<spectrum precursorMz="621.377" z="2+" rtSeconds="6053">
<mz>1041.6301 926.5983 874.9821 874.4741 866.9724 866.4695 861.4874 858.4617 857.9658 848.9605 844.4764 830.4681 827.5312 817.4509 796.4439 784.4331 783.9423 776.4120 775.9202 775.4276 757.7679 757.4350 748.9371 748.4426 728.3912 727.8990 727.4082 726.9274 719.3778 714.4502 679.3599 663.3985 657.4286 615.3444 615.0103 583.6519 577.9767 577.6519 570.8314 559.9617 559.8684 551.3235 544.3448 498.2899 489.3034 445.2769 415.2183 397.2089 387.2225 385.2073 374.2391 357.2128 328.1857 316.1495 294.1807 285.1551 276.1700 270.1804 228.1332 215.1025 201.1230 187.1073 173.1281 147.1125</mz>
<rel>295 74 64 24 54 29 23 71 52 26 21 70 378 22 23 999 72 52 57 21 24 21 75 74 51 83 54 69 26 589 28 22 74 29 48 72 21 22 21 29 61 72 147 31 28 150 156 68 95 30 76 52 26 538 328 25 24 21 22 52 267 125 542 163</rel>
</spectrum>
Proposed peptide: SIDVLGIVANLK (confidence 99%)
Modified residues: none | Calculated mass: 1240.7391 Da | Intensity explained: 57% | Bonds covered: 9 of 11 | From protein: Beta/gamma crystallin domain-containing protein 1 (CRYBG1, Q9Y4K1) | Residues: 1743-1754 | Residues the ladder does not order: S1-I2, N10-L11
Ion assignments:
y1	147.1125
y3	374.2391
y4	445.2769
y5	544.3448
y6	657.4286
y7	714.4502
y8	827.5312
y9	926.5983
y10	1041.6301
b2	201.1230
b3	316.1495
b4	415.2183
y3-NH3	357.2128
b4-H2O	397.2089
a2	173.1281
a4	387.2225
internal-DV-CO	187.1073
internal-DV	215.1025
internal-NL	228.1332
internal-VLG	270.1804
internal-VAN	285.1551
internal-IDV	328.1857
internal-DVLG	385.2073

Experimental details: The sample is from Homo sapiens. Fragmentation by HCD.